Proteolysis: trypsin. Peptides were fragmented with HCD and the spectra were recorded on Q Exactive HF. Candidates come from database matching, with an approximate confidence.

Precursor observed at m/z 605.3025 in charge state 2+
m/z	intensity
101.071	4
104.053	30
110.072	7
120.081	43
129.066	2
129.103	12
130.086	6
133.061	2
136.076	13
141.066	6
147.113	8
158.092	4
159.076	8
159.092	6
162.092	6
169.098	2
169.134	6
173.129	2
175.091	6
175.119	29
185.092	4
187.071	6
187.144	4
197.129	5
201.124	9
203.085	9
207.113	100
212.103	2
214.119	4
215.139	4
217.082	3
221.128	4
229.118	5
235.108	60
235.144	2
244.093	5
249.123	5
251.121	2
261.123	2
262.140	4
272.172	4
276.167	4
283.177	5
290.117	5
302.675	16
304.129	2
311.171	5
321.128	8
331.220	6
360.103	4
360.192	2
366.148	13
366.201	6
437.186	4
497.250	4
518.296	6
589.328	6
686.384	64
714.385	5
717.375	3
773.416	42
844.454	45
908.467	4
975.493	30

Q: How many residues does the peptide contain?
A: It contains 11 residues.

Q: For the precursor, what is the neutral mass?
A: 1208.590 Da [(m/z − 1.00728) × 2].

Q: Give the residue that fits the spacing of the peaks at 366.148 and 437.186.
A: They sit 71.038 apart, and that matches alanine (A) (residue mass 71.037).

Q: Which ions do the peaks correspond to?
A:
175.119: y1
518.296: y4
589.328: y5
686.384: y6
773.416: y7
844.454: y8
975.493: y9
235.108: b2
366.148: b3
437.186: b4
158.092: y1-NH3
207.113: a2
141.066: internal AS-H2O
159.076: internal AS
169.098: internal PA
175.091: internal MA-CO
185.092: internal SP
187.144: internal TI-CO
197.129: internal TI-H2O
203.085: internal MA
215.139: internal TI
290.117: internal MAS
104.053: imm M
120.081: imm F

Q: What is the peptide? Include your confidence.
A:
* SFMASPATIER (very strong)

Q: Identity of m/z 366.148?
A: The peak at m/z 366.148 comes from b3, that is, the first 3 residues (SFM), charge 1+.

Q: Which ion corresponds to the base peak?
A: m/z 207.113, ion a2, the first 2 residues (SF), charge 1+, minus CO.

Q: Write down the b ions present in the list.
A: b2, b3 and b4.